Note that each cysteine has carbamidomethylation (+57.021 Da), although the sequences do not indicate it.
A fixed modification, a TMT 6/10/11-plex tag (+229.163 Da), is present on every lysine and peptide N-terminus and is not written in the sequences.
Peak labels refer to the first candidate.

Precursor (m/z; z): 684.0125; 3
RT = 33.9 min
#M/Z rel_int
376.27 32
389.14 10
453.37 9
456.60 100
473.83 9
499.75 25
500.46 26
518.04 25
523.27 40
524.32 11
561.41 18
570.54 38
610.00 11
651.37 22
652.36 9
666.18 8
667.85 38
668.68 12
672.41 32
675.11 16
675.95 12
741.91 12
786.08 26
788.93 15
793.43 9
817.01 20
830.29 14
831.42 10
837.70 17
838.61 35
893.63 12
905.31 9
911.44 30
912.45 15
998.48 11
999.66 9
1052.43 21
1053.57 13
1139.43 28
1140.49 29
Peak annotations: 376.27 is y1 +K | 523.27 is y2 +F | 651.37 is y3 +Q | 911.44 is y5 +PY | 998.48 is y6 +S | 499.75 is y6²⁺ | 788.93 is y11²⁺ | 905.31 is b6 | 453.37 is b6²⁺ | 1052.43 is b7 +F | 1139.43 is b8 +S | 570.54 is b8²⁺ | 561.41 is b8-H2O²⁺ or b3 | 524.32 is y2 iso1 | 652.36 is y3 iso1 | 912.45 is y5 iso1 | 999.66 is y6 iso1 | 1053.57 is b7 iso1
Proposed sequence: EDSENTFSPYQFK (0.99)
Monoisotopic mass: 2049.0097 Da
Error: +2.9 ppm
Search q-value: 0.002
Protein match: Tyrosine-protein phosphatase non-receptor type 13 (PTPN13, Q12923)
Taxon: Homo sapiens
Order not shown by the fragments: E1-D2, S3-T6, P9-Y10

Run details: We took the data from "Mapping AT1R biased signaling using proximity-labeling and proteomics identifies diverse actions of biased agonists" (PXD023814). Sample: Homo sapiens. Recorded for this sample: material: cells (streptavidin-enriched proximity-labeled proteins); genotype: doxycycline-inducible AT1R-APEX overexpression; extract: biotin-streptavidin enrichment; method: TMT multiplexed labeling, Orbitrap. The enzyme used for digestion was trypsin. Ion dissociation was performed by CID. The fragment scans are low resolution (about ±0.5 m/z).